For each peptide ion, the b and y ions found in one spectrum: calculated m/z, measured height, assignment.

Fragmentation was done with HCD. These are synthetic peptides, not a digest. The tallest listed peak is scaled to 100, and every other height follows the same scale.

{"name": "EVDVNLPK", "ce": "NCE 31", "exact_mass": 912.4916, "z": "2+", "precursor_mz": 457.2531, "mzs": [147.113,229.118,244.166,344.145,357.250,471.293,570.361,685.388,784.456], "intensities": [9,3,100,1,13,29,15,52,2], "annotation": ["y1","b2","y2","b3","y3","y4","y5","y6","y7"]}

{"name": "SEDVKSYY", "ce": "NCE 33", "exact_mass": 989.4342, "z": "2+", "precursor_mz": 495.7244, "mzs": [182.081,217.082,332.109,345.145,431.177,432.177,559.272,560.271,646.304,659.340,774.367,809.368,903.409], "intensities": [88,100,54,13,9,6,7,64,15,26,61,8,4], "annotation": ["y1","b2","b3","y2","b4","y3","b5","y4","b6","y5","y6","b7","y7"]}

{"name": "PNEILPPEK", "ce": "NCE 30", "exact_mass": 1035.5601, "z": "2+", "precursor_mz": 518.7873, "mzs": [147.113,212.103,276.155,341.146,373.208,454.230,470.261,567.314,583.345,664.366,696.429,825.472,890.462,939.515], "intensities": [7,24,2,27,11,20,100,12,28,3,13,24,2,28], "annotation": ["y1","b2","y2","b3","y3","b4","y4","b5","y5","b6","y6","y7","b8","y8"]}

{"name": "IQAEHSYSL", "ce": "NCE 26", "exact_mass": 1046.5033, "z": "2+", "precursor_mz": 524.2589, "mzs": [132.102,219.134,242.150,313.187,333.664,382.197,415.196,458.712,467.717,579.289,606.288,666.321,735.331,806.368,829.384,916.416,934.427], "intensities": [18,40,45,5,3,2,5,26,11,5,10,8,6,100,24,29,30], "annotation": ["y1","y2","b2","b3","b6++","y3","b7++","b8++","y8++","b5","y5","b6","y6","y7","b7","b8","y8"]}

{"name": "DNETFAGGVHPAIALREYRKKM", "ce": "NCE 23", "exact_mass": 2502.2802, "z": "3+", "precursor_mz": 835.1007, "mzs": [230.077,359.120,460.167,607.236,678.273,738.429,806.959,825.423,856.493,885.004,913.515,949.033,1022.567,1028.443,1073.091,1137.612], "intensities": [14,18,23,5,14,18,36,9,9,18,100,95,59,5,32,9], "annotation": ["b2","b3","b4","b5","b6","y12++","y13++","b16++","y14++","y15++","y16++","y17++","y18++","b10","y19++","y20++"]}